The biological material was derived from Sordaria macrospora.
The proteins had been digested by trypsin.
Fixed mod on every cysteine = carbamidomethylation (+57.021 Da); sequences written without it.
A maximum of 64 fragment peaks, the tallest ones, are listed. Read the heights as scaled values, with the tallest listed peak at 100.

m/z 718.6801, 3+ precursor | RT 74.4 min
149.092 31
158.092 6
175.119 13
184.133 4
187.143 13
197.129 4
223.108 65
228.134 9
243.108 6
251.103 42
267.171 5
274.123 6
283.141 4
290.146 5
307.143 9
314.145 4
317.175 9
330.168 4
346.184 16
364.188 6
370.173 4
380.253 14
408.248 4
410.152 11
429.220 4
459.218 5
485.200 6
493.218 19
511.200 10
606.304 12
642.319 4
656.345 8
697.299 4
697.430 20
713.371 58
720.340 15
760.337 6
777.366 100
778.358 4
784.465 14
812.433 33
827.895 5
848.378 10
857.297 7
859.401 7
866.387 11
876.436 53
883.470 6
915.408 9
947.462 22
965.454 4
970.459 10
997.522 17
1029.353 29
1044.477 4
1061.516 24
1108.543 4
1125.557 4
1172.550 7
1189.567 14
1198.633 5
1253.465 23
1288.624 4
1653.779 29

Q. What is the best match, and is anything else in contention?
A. SYIDSATGAVQNAVGNIM(ox)GNR (confidence 99%)

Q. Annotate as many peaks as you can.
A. y1 (175.119), y3 (346.184), y4 (493.218), y5 (606.304), y6 (720.340), y7 (777.366), y8 (876.436), y9 (947.462), y10 (1061.516), y11 (1189.567), y12 (1288.624), b2 (251.103), b3 (364.188), b9 (866.387), b10 (965.454), y1-NH3 (158.092), y4-CH4SO (429.220), y6-CH4SO (656.345), y7-CH4SO (713.371), y7-NH3 (760.337), y8-CH4SO (812.433), y8-NH3 (859.401), y9-CH4SO (883.470), y10-CH4SO (997.522), y10-NH3 (1044.477), y11-NH3 (1172.550), b9-H2O (848.378), a2 (223.108), internal VQ (228.134), internal QN (243.108), internal QNA (314.145)

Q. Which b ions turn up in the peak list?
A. b2, b3, b9 and b10.

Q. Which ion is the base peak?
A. The ion at m/z 777.366 is y7, corresponding to the last 7 residues (GNIMGNR), charge 1+.

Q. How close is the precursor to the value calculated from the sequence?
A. Calc. m/z 718.6797, error +0.6 ppm.